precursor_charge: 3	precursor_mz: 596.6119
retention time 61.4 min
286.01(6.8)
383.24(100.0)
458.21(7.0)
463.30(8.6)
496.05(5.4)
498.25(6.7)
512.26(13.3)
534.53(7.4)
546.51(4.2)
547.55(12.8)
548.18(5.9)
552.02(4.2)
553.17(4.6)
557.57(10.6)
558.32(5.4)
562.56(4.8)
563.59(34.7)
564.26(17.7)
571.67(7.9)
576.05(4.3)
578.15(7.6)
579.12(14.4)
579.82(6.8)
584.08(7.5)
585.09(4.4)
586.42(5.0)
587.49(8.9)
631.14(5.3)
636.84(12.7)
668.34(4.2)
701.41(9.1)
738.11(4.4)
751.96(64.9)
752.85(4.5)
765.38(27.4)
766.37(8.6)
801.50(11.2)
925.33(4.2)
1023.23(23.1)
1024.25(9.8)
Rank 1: DAVTEDS[Phospho]PQPPLPSVR
How sure: 0.99
Formula: C73H119N20O30P | Precursor error: +0.0 ppm | Cleavages seen: 9 of 15 | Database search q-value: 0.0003 | Measured neutral mass: 1786.814 Da | Order not shown by the fragments: D1-A2, P8-Q9, P11-L12, P13-R16
Fragment ions:
286.01(6.8) b(3)
383.24(100.0) y(7)++
458.21(7.0) y(4)
463.30(8.6) b(9)-H3PO4++
496.05(5.4) y(9)++
498.25(6.7) b(5)-H2O
512.26(13.3) b(9)++
534.53(7.4) ?
546.51(4.2) ?
547.55(12.8) ?
548.18(5.9) ?
552.02(4.2) ?
553.17(4.6) ?
557.57(10.6) ?
558.32(5.4) ?
562.56(4.8) ?
563.59(34.7) parent-H3PO4+++
564.26(17.7) ?
571.67(7.9) ?
576.05(4.3) ?
578.15(7.6) ?
579.12(14.4) y(10)++
579.82(6.8) ?
584.08(7.5) ?
585.09(4.4) ?
586.42(5.0) ?
587.49(8.9) ?
631.14(5.3) b(6)
636.84(12.7) y(11)++
668.34(4.2) y(6)
701.41(9.1) y(12)++
738.11(4.4) ?
751.96(64.9) y(13)++
752.85(4.5) ?
765.38(27.4) y(7)
766.37(8.6) y(7) M+1
801.50(11.2) y(14)++
925.33(4.2) b(9)-H3PO4
1023.23(23.1) b(9)
1024.25(9.8) b(9) M+1

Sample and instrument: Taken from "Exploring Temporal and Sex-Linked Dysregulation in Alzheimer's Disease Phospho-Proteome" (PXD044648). The origin of the sample is Mus musculus. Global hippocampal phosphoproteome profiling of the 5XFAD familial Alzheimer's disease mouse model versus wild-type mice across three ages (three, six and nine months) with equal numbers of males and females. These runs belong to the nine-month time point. Recorded for this sample: material: hippocampus; time: 9 months of age; extract: TiO2-enriched phosphopeptides. The proteins had been digested by trypsin. Instrument: LTQ Orbitrap Elite (fragmentation by CID). Fragments were measured at unit resolution, so match them within 0.5 m/z.